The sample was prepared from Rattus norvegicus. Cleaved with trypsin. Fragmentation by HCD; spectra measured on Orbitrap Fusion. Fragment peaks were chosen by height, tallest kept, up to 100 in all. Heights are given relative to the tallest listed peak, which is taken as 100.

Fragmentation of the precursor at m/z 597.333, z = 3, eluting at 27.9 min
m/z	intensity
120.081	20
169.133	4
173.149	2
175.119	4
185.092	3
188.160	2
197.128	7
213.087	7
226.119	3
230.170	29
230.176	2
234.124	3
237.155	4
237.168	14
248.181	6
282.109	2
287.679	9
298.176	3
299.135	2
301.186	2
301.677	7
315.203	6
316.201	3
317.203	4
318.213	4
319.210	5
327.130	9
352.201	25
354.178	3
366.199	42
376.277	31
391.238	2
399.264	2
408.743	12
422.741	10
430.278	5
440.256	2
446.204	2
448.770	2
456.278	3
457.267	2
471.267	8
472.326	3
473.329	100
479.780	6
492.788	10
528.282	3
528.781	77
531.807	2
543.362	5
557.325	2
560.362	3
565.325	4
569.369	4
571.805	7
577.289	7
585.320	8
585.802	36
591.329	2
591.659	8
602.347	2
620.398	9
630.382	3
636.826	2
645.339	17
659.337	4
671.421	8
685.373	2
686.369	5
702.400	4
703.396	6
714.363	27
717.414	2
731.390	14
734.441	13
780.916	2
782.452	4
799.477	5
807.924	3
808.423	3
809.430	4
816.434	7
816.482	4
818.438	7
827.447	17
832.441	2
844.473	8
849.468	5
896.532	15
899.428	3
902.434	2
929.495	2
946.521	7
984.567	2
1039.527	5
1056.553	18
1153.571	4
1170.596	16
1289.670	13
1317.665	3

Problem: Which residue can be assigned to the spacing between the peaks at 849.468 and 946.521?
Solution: A difference of 97.053 is observed; it matches proline (P), residue mass 97.053.

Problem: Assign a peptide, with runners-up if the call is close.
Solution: (tmt)-SREELPDNFPK(tmt)
Match confidence: confident

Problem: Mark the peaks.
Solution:
473.329 y2
528.781 b7++
366.199 b4++
585.802 b8++
376.277 y1
230.170 intact tag
714.363 b4-NH3
120.081 imm. F
1056.553 b7
827.447 b5-NH3
1170.596 b8
731.390 b4
237.168 y2++
1289.670 a9
734.441 y4
422.741 b5++
327.130 PDN internal
620.398 y3
844.473 b5
585.320 b3-NH3
591.659 prec-NH3+++
471.267 b6++
946.521 y6
213.087 PD internal
577.289 b8-NH3++
301.677 b3++
703.396 a4
1039.527 b7-NH3
849.468 y5
659.337 b9++
1153.571 b8-NH3
816.482 a5
237.155 b2++
317.203 b1
185.092 PD-CO internal
1317.665 b9
528.282 REEL internal
456.278 b2-NH3
717.414 y4-NH3
832.441 y5-NH3
929.495 y6-NH3
602.347 b3
591.329 prec-H2O+++

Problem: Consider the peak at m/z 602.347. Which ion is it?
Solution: Ion b3 is the peak at m/z 602.347: the first 3 residues (SRE), charge 1+.

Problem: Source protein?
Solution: Guanylate cyclase soluble subunit alpha-2 (Gucy1a2, Q9WVI4), residues 676 to 686.